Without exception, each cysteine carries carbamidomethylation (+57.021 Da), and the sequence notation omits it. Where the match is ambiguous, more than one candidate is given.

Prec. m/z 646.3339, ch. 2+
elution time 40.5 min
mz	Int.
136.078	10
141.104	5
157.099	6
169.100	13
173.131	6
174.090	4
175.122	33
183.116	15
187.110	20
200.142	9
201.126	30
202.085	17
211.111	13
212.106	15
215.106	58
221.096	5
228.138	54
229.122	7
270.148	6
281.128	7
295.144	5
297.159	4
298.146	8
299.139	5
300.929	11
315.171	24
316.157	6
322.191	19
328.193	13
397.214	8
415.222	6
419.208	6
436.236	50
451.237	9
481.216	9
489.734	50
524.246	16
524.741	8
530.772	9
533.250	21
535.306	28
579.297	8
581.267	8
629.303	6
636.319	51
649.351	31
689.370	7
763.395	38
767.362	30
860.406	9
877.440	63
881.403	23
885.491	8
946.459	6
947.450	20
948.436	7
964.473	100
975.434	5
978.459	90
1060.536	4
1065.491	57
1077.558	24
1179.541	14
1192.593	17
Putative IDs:
- VDLSNNNVNFR, firm
Molecular formula: C54H86N18O19 | Mass error: +16.7 ppm | Matched intensity: 51% | Bonds covered: 10 of 10 | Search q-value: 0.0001 | From protein: DNA topoisomerase 1 (topA, A0A1D2KVS2) | Precursor neutral mass: 1290.653 Da
Fragment ions: y1 at 175.12, y2 at 322.19, y3 at 436.24, y4 at 535.31, y5 at 649.35, y6 at 763.40, y7 at 877.44, y8 at 964.47, y9 at 1077.56, y10 at 1192.59, b2 at 215.11, b3 at 328.19, b4 at 415.22, y3-NH3 at 419.21, y7-NH3 at 860.41, y8-H2O at 946.46, y8-NH3 at 947.45, y9-NH3 at 1060.54, y9-NH3^2 at 530.77, b4-H2O at 397.21, a2 at 187.11, LS-CO internal at 173.13, SN-CO internal at 174.09, LS-H2O internal at 183.12, LS internal at 201.13, SN internal at 202.09, DL internal at 229.12, DLS-H2O internal at 298.15, DLS internal at 316.16
Apparently also in the isolation window: INSPNMGQFER (2+), giving b2 at 228.14, b3 at 315.17, y3 at 451.24, y4 at 579.30, y5 at 636.32, y6 at 767.36, y7 at 881.40, y8 at 978.46, y9 at 1065.49, y10 at 1179.54

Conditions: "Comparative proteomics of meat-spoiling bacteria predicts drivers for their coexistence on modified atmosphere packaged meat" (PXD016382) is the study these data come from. Recorded for this sample: material: bacterial cells; medium: meat simulation medium; time: exponential growth phase. The protease used was trypsin. Instrument = Q Exactive HF-X; fragmentation = HCD.